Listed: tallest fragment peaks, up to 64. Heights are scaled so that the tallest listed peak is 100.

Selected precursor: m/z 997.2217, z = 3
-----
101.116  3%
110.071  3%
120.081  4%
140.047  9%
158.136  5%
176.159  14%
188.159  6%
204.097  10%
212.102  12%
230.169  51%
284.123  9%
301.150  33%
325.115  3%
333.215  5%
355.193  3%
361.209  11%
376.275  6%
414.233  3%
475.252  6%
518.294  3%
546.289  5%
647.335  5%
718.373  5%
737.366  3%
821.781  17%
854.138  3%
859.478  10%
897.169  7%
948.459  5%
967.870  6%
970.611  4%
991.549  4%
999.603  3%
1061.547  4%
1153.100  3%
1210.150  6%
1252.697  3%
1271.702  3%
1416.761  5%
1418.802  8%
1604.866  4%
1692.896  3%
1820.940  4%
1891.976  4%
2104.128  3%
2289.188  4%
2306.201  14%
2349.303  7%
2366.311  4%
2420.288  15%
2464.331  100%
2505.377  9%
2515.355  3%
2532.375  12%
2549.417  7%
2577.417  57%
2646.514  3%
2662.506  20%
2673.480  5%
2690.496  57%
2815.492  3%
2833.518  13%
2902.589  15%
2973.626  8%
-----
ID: [TMT6plex]-MNATATELK[TMT6plex]GESEAVK[TMT6plex]DLLPNA
Posterior probability: 99%
Formula: C121[13C]12H224N29[15N]3O42S; Calculated mass: 2988.6410 Da; Share of listed intensity explained: 27%; Backbone bonds with an ion: 15 of 21; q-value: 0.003; Source protein: Malate dehydrogenase, cytoplasmic (NEMVEDRAFT_v1g185681, A7S4V3); Organism: Nematostella vectensis; Precursor neutral mass: 2988.643 Da; Residues the ladder does not order: T6-E7, G10-E11, S12-E13, K16-L18, N21-A22
Peak assignments:
204.10  y2
230.17  tag ion
284.12  y3-NH3
301.15  y3
333.22  a1
361.21  b1
414.23  y4
475.25  b2
518.29  a3
546.29  b3
647.34  b4
718.37  b5
948.46  b7
991.55  precursor-NH3^3
999.60  y7
1061.55  b8
1418.80  b9
1604.87  b11
1820.94  b13
1891.98  b14

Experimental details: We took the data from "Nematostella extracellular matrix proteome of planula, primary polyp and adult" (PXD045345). Sample species: Nematostella vectensis. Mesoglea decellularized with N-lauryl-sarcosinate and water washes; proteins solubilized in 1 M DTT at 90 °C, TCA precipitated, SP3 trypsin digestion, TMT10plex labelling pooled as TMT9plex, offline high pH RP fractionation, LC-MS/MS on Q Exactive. Conditions of this sample: material: decellularized mesoglea (extracellular matrix). The protein sample was treated with trypsin for digestion. The data come from Q Exactive.